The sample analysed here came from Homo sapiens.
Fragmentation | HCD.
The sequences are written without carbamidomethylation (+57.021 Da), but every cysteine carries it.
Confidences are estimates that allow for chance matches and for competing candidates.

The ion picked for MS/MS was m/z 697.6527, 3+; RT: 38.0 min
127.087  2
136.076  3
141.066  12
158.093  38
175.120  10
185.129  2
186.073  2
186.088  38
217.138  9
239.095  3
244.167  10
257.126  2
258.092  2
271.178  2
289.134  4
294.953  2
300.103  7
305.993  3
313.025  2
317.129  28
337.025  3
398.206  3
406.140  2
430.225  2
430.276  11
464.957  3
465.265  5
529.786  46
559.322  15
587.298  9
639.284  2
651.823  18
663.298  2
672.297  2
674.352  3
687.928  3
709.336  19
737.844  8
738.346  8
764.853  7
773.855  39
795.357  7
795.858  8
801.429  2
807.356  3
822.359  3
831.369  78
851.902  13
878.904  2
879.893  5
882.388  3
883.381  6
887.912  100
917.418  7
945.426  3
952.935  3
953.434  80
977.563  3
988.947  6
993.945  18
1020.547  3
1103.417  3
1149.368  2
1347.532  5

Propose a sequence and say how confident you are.
NAMLDEDEDERVDEAALR
Posterior probability: 99%

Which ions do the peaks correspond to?
a2+ (158.09), y1+ (175.12), int. AL (185.13), b2+ (186.09), y2-NH3+ (271.18), a3+ (289.13), b3-NH3+ (300.10), b3+ (317.13), y4+ (430.28), y8++ (465.27), y9++ (529.79), y5+ (559.32), y10++ (587.30), y11++ (651.82), y6+ (674.35), y12++ (709.34), y13-H2O++ (764.85), y13++ (773.86), y14-H2O++ (822.36), y14++ (831.37), y15-H2O++ (878.90), y15++ (887.91), y16++ (953.43), y17++ (988.95)

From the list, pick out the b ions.
b2 and b3.